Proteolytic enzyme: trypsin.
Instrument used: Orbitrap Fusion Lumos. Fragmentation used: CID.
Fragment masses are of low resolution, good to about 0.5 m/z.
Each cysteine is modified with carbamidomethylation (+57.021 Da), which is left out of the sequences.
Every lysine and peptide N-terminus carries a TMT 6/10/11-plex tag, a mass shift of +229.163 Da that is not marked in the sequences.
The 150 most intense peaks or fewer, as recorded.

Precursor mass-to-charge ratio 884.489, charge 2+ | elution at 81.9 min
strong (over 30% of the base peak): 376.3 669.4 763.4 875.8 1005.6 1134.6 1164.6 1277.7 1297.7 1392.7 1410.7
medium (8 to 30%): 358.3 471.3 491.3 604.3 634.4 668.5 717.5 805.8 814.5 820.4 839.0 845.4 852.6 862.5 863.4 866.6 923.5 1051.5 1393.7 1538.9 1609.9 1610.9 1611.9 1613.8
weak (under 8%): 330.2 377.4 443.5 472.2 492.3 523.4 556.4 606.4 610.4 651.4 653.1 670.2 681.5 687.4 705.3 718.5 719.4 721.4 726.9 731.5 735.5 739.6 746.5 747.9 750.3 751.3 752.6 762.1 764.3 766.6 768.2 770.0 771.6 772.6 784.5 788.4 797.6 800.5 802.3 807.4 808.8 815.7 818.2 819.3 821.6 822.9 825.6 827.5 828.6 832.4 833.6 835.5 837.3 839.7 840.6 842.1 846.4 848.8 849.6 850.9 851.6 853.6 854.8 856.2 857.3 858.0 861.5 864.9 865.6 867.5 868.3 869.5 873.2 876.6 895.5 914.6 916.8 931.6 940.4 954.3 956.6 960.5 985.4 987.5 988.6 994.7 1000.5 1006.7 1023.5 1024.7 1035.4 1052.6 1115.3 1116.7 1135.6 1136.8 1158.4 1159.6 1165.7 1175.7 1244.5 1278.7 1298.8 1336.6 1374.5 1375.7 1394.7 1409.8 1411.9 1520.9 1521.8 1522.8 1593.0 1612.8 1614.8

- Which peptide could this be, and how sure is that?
  QLYECQLIDK (very strong)

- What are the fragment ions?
  a1 330.2, b1 358.3, y1 376.3, y1 13C 377.4, b2 471.3, b2 13C 472.2, y2 491.3, y2 13C 492.3, y3 604.3, a3 606.4, b3 634.4, y4 717.5, y4 13C 718.5, a4 735.5, b4 763.4, b4 13C 764.3, y5 845.4, y5 13C 846.4, prec-18^2 875.8, a5 895.5, b5 923.5, y6 1005.6, y6 13C 1006.7, a6 1023.5, b6 1051.5, b6 13C 1052.6, y7-18 1116.7, y7 1134.6, y7 13C 1135.6, b7 1164.6, b7 13C 1165.7, b8 1277.7, b8 13C 1278.7, y8 1297.7, y8 13C 1298.8, b9-17 1375.7, b9 1392.7, y9 1410.7, y9 13C 1411.9